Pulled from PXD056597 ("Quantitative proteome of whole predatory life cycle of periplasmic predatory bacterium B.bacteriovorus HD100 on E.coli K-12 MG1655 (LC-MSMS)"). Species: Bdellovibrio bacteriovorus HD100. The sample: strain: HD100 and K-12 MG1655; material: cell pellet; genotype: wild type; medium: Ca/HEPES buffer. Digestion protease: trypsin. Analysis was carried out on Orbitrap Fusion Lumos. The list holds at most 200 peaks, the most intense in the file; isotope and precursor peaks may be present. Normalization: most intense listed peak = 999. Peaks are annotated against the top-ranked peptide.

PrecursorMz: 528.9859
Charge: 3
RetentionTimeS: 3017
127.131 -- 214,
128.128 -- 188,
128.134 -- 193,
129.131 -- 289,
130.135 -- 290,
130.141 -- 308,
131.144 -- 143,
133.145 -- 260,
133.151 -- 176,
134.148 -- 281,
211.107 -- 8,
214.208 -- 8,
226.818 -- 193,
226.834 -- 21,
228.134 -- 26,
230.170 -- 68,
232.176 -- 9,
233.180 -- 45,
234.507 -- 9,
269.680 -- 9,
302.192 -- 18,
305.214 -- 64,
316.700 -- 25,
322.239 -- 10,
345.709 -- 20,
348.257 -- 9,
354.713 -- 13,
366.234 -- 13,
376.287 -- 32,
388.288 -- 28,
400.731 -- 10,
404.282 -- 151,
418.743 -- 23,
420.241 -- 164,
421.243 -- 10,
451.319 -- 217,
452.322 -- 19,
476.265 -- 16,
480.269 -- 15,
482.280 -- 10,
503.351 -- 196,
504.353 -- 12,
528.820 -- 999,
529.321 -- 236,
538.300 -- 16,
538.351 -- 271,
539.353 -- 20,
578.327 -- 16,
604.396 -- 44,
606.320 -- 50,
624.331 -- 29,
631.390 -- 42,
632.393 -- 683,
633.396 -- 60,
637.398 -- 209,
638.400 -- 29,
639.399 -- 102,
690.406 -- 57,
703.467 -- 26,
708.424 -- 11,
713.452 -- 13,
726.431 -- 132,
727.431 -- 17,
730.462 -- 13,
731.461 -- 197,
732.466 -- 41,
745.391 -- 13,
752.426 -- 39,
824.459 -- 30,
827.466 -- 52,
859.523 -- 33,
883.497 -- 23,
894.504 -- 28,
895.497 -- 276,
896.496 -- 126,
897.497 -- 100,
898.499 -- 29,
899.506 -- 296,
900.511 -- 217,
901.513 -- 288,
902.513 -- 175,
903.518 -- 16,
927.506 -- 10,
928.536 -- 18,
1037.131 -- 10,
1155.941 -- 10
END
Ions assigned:
* 451.319 = y1
* 538.351 = y2
* 269.680 = y2^2
* 639.399 = y3
* 726.431 = y4
* 404.282 = b1
* 503.351 = b2
* 632.393 = b3
* 731.461 = b4
* 859.523 = b5
* 708.424 = y4-H2O
* 354.713 = y4-H2O^2
* 418.743 = y5-H2O^2
* 713.452 = b4-H2O
* 928.536 = b6-H2O
* 376.287 = a1
* 604.396 = a3
* 703.467 = a4
* 228.134 = int VQ
* 305.214 = tag ion
* 127.131 = reporter ion
* 128.128 = reporter ion
* 128.134 = reporter ion
* 129.131 = reporter ion
* 130.135 = reporter ion
* 130.141 = reporter ion
* 131.144 = reporter ion
* 133.145 = reporter ion
* 133.151 = reporter ion
* 134.148 = reporter ion
* 452.322 = y1 isotope
* 504.353 = b2 isotope
* 539.353 = y2 isotope
* 633.396 = b3 isotope
* 727.431 = y4 isotope
* 732.466 = b4 isotope
Possible identities: {"[TMTpro]-VVEVQSTSK[TMTpro]": "99%"}
Theoretical neutral mass: 1583.9380 Da; Precursor error: -1.3 ppm; Backbone bonds with an ion: 8 of 8; Protein match: Putative type 4 fimbrial biogenesis protein PilM (pilM, Q6MMP1); Organism: Bdellovibrio bacteriovorus; Neutral mass: 1583.936 Da